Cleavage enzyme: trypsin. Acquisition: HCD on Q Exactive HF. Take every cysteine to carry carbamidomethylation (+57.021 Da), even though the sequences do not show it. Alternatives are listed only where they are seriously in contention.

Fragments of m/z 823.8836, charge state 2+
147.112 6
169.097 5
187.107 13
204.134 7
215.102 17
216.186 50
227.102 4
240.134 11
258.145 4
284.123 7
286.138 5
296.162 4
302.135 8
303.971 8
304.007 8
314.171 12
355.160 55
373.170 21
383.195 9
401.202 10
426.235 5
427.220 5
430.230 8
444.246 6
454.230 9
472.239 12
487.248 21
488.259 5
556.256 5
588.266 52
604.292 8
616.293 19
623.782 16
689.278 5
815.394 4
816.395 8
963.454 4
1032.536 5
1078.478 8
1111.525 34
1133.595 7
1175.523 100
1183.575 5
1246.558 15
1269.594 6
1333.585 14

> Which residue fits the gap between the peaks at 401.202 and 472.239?
The gap comes to 71.037. The residue that fits is alanine (A), residue mass 71.037.

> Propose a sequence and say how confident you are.
VDVSAPDM(+15.99)SIEGPEGK
P(correct): 99%

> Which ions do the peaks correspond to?
147.112: y1
169.097: int AP
187.107: a2
204.134: y2
215.102: b2
227.102: int PE
240.134: int VSA-H2O
258.145: int VSA
284.123: int APD
296.162: b3-H2O
302.135: int DVS
314.171: b3
373.170: int DVSA
383.195: b4-H2O
401.202: b4
430.230: y4
444.246: a5
454.230: b5-H2O
472.239: b5
487.248: y5
588.266: y11²⁺
616.293: y6
623.782: y12²⁺
689.278: int PDM(+15.99)SIE
963.454: y9
1078.478: y10
1111.525: y11-CH4SO
1175.523: y11
1246.558: y12
1269.594: y13-CH4SO
1333.585: y13

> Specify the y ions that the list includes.
y1, y2, y4, y5, y6, y9, y10, y11, y12 and y13.

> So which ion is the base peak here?
What appears at m/z 1175.523 is y11, namely the last 11 residues (PDMSIEGPEGK), charge 1+.

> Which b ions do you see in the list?
b2, b3, b4 and b5.

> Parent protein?
AHNAK nucleoprotein (AHNAK, A0A3Q1NE82), residues 787 to 802.